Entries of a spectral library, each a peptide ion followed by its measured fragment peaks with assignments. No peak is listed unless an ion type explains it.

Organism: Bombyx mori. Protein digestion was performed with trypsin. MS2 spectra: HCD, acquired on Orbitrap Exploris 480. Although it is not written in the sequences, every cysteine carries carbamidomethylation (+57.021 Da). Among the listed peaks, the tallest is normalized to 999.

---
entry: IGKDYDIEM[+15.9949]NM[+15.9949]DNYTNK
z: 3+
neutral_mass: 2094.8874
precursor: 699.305
x: [1015.422,951.418,934.452,805.407,754.339,692.328,639.312,525.269,394.125,362.205,261.156]
y: [326,327,310,542,604,999,398,336,280,583,664]
annotation: ["y8","y8-CH4SO","b8","b7","y6","b6","y5","y4","int. DYD","y3","y2"]
Confidence: 0.99

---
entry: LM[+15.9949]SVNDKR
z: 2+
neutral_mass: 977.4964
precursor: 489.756
x: [865.420,801.423,718.386,701.364,700.375,631.355,612.303,532.285,457.757,433.214,424.210,418.245,401.217,359.697,350.691,348.160,330.149,303.215,284.161,261.127,197.129,175.119]
y: [113,150,999,68,52,133,47,169,228,224,38,42,166,70,65,46,42,623,28,209,143,262]
annotation: ["y7","y7-CH4SO","y6","y6-NH3","y6-H2O","y5","b6-CH4SO","y4","precursor-CH4SO^2","y7^2","y7-H2O^2","y3","y3-NH3","y6^2","y6-H2O^2","b3","b3-H2O","y2","b3-CH4SO","b2","b2-CH4SO","y1"]
Confidence: 0.99